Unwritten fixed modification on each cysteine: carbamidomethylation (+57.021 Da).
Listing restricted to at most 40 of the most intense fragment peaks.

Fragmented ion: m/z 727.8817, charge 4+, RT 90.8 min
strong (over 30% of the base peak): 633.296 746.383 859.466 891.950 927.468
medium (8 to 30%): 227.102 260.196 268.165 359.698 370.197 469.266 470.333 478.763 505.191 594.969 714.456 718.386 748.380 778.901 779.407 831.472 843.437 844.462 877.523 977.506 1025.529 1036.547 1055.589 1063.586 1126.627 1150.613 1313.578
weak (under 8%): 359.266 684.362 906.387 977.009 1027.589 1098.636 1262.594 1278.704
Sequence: FAREEIIPVAPEYDKSGEYPFPLIK
Match confidence: confident, 99%
Could also be: none
Calculated monoisotopic mass: 2907.5058 Da
Precursor mass error: -2.8 ppm
Matched intensity: 83%
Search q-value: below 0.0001
From protein: Medium-chain specific acyl-CoA dehydrogenase, mitochondrial (Acadm, P45952)
Species: Mus musculus
Neutral mass: 2907.498 Da
Identified fragments:
- int(PE), 227.10
- y2, 260.20
- int(PVA), 268.17
- y4, 470.33
- b8 2+, 478.76
- int(PEYD), 505.19
- y15 3+, 594.97
- b5, 633.30
- y6, 714.46
- a6, 718.39
- b6, 746.38
- y13 2+, 778.90
- y13 2+ isotope, 779.41
- a7, 831.47
- b7, 859.47
- y7, 877.52
- y15 2+, 891.95
- y16 2+, 927.47
- y17 2+, 977.01
- y17 2+ isotope, 977.51
- y18 2+, 1025.53
- a9, 1027.59
- b9, 1055.59
- y9, 1063.59
- a10, 1098.64
- b10, 1126.63
- y10, 1150.61
- y11, 1278.70

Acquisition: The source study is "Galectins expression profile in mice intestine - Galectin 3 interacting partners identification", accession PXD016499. The sample comes from Mus musculus. The proteins had been digested by trypsin. The experiment used HCD for fragmentation.